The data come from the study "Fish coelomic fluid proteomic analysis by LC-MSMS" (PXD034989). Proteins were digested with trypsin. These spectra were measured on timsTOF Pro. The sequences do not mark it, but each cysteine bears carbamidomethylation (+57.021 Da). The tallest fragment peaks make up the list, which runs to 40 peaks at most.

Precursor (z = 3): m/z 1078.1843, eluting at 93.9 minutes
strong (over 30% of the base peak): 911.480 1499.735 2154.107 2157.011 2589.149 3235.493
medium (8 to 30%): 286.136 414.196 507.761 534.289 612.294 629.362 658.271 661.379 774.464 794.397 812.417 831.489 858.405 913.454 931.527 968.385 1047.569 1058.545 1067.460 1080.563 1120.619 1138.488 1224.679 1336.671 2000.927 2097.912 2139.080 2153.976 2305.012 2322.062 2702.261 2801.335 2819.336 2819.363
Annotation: 968.385: y8; 1067.460: y9 +V; 1138.488: y10 +A; 913.454: b10; 1224.679: b13 +VVL; 2157.011: y20-CH4SO
Candidate peptides:
1. LPMAGGAAMLVVLPDEDVDVTAVEEEM[+15.9949]TGEK, probability 60%